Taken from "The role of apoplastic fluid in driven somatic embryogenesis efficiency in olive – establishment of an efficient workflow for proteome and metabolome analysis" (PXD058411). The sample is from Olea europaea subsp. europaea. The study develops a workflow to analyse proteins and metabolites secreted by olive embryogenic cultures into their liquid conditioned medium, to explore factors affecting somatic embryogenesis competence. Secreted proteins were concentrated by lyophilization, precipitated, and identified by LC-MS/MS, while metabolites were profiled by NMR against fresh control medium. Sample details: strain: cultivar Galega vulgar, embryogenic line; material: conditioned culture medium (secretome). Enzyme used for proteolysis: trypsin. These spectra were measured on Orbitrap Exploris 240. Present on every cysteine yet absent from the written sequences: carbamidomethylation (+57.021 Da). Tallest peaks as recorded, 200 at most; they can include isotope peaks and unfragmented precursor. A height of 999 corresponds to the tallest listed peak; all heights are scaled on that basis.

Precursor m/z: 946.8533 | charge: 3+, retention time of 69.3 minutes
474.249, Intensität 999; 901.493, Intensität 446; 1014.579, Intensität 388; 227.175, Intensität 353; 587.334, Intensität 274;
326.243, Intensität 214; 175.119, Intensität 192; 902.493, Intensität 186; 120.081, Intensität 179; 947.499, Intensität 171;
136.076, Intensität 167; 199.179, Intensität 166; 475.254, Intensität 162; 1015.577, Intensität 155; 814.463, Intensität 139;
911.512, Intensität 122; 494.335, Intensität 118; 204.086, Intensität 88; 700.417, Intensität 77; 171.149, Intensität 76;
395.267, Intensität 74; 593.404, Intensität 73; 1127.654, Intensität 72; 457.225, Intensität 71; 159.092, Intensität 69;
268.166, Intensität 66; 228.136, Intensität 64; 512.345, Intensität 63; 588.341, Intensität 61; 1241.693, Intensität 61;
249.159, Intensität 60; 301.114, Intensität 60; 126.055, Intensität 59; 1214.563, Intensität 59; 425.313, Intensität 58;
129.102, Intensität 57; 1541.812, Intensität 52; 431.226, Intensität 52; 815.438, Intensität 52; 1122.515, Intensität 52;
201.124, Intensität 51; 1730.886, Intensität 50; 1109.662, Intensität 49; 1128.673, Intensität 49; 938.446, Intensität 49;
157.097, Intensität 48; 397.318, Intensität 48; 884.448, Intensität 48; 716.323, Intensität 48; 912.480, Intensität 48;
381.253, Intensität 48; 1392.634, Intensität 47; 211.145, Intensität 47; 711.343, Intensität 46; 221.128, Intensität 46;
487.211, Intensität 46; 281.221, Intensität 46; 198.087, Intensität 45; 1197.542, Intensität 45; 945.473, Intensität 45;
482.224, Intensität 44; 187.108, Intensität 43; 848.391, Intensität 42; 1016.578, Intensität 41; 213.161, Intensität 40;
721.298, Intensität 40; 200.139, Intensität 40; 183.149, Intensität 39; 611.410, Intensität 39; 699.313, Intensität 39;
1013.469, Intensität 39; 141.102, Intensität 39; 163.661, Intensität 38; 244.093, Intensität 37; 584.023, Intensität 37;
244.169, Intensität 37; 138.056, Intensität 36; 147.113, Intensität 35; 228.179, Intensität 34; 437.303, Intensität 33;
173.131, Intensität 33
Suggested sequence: IIVVSVGNEVVTSGDQNLLSNLLPAMR (high, 99%)
Molecular formula: C123H212N34O40S
Monoisotopic mass: 2837.5321 Da
Mass error: +2.1 ppm
Matched intensity: 69%
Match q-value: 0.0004
Protein: glucan endo-1,3-beta-D-glucosidase (OLEA9_A035282, A0A8S0Q9V1)
Residues: 111-137
Species: Olea europaea
Order not fixed by the main ion series: G7-E9, T12-S13, G14-Q16, P24-M26
Explained peaks:
- y1, 175.119
- y4, 474.249
- y5, 587.334
- y6, 700.417
- y7, 814.463
- y8, 901.493
- y9, 1014.579
- y10, 1127.654
- y11, 1241.693
- y14, 1541.812
- b2, 227.175
- b3, 326.243
- b4, 425.313
- b5, 512.345
- b6, 611.410
- b9, 911.512
- b11, 1109.662
- y4-NH3, 457.225
- b5-H2O, 494.335
- b6-H2O, 593.404
- a2, 199.179
- a4, 397.318
- int(VG-CO), 129.102
- int(VG), 157.097
- int(LP-CO), 183.149
- int(VS), 187.108
- int(NL-CO), 200.139
- int(VT), 201.124
- int(LP), 211.145
- int(IV), 213.161
- int(NL), 228.136
- int(NE), 244.093
- int(GNE), 301.114
- int(LLPA), 395.267
- b2 M+1, 228.179
- y4 M+1, 475.254
- y5 M+1, 588.341
- y8 M+1, 902.493
- y9 M+1, 1015.577
- y9 M+2, 1016.578